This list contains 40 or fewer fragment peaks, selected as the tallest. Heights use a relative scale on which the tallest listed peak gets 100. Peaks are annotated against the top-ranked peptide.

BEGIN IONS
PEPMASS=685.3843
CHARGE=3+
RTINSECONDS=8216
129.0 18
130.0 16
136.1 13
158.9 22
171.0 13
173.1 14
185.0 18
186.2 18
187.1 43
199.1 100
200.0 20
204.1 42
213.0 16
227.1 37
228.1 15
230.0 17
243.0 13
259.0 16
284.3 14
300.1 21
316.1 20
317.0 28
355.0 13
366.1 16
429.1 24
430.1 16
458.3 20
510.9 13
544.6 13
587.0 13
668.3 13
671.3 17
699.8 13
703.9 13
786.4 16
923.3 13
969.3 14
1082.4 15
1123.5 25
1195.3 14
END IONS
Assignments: 204.1 is y2, 317.0 is y3, 158.9 is y3²⁺, 430.1 is y4, 671.3 is y6, 786.4 is y7, 923.3 is y8, 1123.5 is y10, 699.8 is y13²⁺, 227.1 is b2, 129.0 is y1-H2O, 300.1 is y3-NH3, 199.1 is a2
Ranked matches:
* ILGEELGFASLHDLQLLGK selected as M+1, 90%
Modifications: none; Share of listed intensity explained: 45%; Measured neutral mass: 2053.131 Da (M+1 peak); Order not shown by the fragments: G3-L6, G7-A9, S10-L11, L14-Q15, G18-K19

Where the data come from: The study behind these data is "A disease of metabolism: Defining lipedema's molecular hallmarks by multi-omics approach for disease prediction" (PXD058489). Sample organism: Homo sapiens. Sample details: run type: fraction series; material: subcutaneous adipose tissue; fraction: gel slice 1. Enzyme used for proteolysis: trypsin. Spectra from Orbitrap Fusion Lumos. Low-resolution MS/MS; allow 0.5 m/z on fragment masses.